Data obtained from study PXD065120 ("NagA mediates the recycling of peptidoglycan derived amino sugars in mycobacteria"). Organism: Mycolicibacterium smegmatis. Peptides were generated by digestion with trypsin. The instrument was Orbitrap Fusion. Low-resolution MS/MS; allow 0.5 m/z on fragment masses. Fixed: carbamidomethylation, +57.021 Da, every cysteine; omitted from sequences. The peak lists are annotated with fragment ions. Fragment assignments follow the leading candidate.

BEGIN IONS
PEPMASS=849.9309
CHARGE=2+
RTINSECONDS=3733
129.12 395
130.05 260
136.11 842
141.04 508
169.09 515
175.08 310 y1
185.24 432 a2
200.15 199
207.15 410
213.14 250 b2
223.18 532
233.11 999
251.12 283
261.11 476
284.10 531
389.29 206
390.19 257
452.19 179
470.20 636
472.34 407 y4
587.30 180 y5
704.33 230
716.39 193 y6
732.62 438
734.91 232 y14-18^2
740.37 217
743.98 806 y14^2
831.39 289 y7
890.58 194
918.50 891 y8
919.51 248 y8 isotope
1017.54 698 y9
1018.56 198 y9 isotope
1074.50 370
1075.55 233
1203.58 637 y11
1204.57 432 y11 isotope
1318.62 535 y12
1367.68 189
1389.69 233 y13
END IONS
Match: IVPADGEVSDEDLIAR
Posterior probability: 99%
Also possible: nothing close
PTMs: none | Mass error: +0.0 ppm | Observed mass: 1697.847 Da | Residues the ladder does not order: I1-V2, G6-E7, L13-A15